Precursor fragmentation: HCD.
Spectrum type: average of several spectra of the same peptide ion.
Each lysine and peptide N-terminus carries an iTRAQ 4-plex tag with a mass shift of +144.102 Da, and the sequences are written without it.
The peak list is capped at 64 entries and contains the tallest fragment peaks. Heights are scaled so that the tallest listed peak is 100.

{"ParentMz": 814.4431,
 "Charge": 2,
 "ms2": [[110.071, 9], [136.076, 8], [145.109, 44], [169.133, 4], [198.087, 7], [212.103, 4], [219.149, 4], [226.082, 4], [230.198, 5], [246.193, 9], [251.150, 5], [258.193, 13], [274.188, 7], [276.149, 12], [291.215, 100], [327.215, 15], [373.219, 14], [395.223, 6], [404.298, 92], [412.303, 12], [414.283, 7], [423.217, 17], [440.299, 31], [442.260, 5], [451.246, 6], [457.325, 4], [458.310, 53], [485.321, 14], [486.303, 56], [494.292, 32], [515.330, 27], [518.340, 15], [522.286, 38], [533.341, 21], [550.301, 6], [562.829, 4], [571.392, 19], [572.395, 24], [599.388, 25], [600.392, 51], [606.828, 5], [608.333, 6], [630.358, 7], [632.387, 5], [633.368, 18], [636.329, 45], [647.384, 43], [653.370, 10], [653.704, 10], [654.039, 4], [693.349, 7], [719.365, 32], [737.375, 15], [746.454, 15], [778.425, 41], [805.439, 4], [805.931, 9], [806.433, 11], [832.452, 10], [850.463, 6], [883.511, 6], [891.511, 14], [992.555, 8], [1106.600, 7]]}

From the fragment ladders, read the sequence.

Precursor m/z 814.4431 at 2+ works out to 1626.872 Da neutral mass.

y ladder, starting at 19.018 for water plus a proton, read from the C-terminus:
y1 291.215: +272.197 = K(+144.10)
y2 404.298: +113.083 = L/I
y3 533.341: +129.043 = E
y4 647.384: +114.043 = N
y5 778.425: +131.041 = M
y6 891.511: +113.086 = L/I
y7 992.555: +101.044 = T
y8 1106.600: +114.045 = N
The last y ion falls 521.28 short of MH+, which corresponds to unidentified residues

b ladder from the N-terminus, baseline proton = 1.007:
b1 276.149: +275.142 = M with the terminal +144.10
b2 423.217: +147.068 = F
b3 522.286: +99.069 = V
b4 636.329: +114.043 = N
b5 737.375: +101.046 = T
b6 850.463: +113.088 = L/I

Calculated mass 1626.872 Da; matched peptide MFVNTIMNEIK. Telling L from I takes more than these masses.

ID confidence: secure
Ions assigned:
whole tag: 145.109
y1-NH3: 274.188
b1: 276.149
y1: 291.215
a2: 395.223
y2: 404.298
b2: 423.217
a3: 494.292
y3-H2O: 515.330
b3: 522.286
y3: 533.341
a4: 608.333
y4-NH3: 630.358
b4: 636.329
y4: 647.384
b5-H2O: 719.365
b5: 737.375
y5: 778.425
precursor-H2O 2+: 805.439
precursor-NH3 2+: 805.931
precursor-NH3 2+ iso1: 806.433
b6-H2O: 832.452
b6: 850.463
y6: 891.511
y7: 992.555
y8: 1106.600